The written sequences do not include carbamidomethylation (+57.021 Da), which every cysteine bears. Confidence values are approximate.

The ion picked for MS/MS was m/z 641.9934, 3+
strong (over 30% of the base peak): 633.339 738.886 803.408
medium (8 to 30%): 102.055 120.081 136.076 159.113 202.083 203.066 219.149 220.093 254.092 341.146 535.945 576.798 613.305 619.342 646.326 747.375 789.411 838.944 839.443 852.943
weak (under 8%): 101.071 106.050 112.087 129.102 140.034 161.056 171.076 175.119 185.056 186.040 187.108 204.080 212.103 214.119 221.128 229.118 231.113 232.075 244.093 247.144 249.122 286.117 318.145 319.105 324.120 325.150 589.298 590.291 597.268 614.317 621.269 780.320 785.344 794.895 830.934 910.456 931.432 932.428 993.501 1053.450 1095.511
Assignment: AVRGNDGRPTQLPNEVNS - good
Modified residues: none
Calculated monoisotopic mass: 1922.9559 Da
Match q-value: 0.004
Neutral mass: 1922.958 Da
Order taken from the database: A1-D6, G7-Q11, P13-N14
Assigned peaks: 803.408 b15++, 633.339 b12++, 738.886 b14++, 220.093 y2, 203.066 y2-NH3, 852.943 b16++, 613.305 b6, 576.798 b11++, 202.083 y2-H2O, 341.146 int(PNE), 102.055 imm. E, 212.103 int(PN), 214.119 int(VN), 106.050 y1, 794.895 b15-NH3++, 229.118 int(EV), 244.093 int(NE), 101.071 imm. Q, 112.087 imm. R-NH3

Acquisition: Species in the dataset: Homo sapiens and Mus musculus. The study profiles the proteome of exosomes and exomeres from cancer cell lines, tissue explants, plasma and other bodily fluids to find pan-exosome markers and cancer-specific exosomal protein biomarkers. Sample conditions: strain: AsPC-1 (pancreatic cancer cell line); material: exosomes from cell culture supernatant; extract: sequential ultracentrifugation, tryptic digest. Protein cleavage by trypsin. For these spectra the fragmentation method was HCD.